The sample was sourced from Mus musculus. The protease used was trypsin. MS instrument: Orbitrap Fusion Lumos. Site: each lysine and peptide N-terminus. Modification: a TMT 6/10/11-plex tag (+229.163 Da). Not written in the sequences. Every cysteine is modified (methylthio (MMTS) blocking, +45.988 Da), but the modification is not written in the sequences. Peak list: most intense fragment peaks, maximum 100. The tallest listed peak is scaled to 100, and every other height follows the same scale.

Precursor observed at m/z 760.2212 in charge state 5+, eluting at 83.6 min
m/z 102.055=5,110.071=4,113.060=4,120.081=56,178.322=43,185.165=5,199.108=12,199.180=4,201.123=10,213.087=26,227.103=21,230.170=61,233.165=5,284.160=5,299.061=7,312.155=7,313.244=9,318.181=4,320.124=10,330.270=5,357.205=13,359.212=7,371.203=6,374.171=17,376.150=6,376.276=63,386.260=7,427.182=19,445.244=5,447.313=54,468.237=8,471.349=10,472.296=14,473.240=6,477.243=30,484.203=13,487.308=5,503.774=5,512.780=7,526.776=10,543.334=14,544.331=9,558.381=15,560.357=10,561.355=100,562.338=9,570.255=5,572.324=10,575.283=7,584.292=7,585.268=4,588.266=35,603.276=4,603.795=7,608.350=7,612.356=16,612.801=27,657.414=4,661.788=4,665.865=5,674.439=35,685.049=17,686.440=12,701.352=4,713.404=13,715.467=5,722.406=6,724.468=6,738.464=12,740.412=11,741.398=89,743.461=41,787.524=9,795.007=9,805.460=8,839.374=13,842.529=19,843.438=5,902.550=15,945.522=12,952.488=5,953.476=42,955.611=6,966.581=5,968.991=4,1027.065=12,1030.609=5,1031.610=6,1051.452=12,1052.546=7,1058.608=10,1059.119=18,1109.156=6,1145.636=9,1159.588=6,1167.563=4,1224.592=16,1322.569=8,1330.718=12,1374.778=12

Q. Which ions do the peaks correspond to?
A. y(1) 376.276 | y(2) 447.313 | y(3) 561.355 | y(4) 674.439 | y(5) 787.524 | y(6) 902.550 | y(10) 1374.778 | y(13)(2+) 966.581 | y(15)(2+) 1030.609 | y(16)(2+) 1059.119 | b(1) 359.212 | b(2) 472.296 | b(3) 543.334 | y(3)-NH3 544.331 | y(4)-NH3 657.414 | b(4)-H3PO4 612.356 | b(5)-H3PO4 740.412 | b(7)-H3PO4 952.488 | int. PDV 312.155 | int. GFL 318.181 | int. DGF 320.124 | int. PEF 374.171 | int. PDVD 427.182 | int. PEFV 473.240 | int. PDVDG 484.203 | int. SLK 558.381 | int. PEFVD 588.266 | int. PEFVDI 701.352 | imm(E) 102.055 | imm(F) 120.081 | intact tag 230.170

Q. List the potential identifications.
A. ELAS[Phospho]QPDVDGFLVGGASLKPEFVDIINAK
Posterior probability: 99%
Also possible: none

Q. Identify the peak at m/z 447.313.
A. That's y(2) at m/z 447.313, in other words the last 2 residues (AK), charge 1+.

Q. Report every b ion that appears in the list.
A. b1, b2 and b3.